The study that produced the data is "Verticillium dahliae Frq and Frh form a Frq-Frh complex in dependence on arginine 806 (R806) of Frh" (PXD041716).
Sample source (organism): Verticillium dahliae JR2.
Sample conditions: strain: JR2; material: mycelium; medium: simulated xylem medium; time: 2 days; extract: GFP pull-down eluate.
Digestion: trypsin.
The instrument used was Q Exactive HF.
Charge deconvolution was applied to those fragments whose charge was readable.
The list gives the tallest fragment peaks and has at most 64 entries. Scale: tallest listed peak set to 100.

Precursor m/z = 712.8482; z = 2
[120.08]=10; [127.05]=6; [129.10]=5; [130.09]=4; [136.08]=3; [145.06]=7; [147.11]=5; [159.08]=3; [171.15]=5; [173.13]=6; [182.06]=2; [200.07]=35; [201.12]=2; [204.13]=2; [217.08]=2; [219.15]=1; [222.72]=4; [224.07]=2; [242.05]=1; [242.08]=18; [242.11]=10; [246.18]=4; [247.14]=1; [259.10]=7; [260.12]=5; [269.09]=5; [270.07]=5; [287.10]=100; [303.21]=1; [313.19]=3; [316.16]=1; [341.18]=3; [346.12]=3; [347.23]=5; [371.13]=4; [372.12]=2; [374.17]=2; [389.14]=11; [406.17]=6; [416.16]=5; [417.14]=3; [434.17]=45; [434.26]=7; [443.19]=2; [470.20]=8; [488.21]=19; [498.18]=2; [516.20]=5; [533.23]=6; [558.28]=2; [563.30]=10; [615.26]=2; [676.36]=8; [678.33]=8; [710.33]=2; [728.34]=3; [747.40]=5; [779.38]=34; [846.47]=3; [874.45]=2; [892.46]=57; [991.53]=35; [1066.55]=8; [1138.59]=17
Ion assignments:
147.11 y1 +K
246.18 y2 +V
347.23 y3 +T
434.26 y4 +S
563.30 y5 +E
678.33 y6 +D
779.38 y7 +T
892.46 y8 +I
991.53 y9 +V
1138.59 y10 +F
287.10 b2 +D(cam)N
434.17 b3 +F
533.23 b4 +V
129.10 y1-H2O
130.09 y1-NH3
874.45 y8-H2O
269.09 b2-H2O
270.07 b2-NH3
416.16 b3-H2O
417.14 b3-NH3
145.06 a1
259.10 a2
406.17 a3
173.13 TV-CO internal
201.12 TV internal
217.08 TD internal
219.15 FV-CO internal
247.14 FV internal
346.12 TDE internal
120.08 imm. F
Top candidate: D(cam)NFVITDESTVK
Confidence in the match: 30%
Close rivals: (cam)-DNFVITDESTVK (prob. 30%); something else (prob. 40%)
Observed mass: 1423.682 Da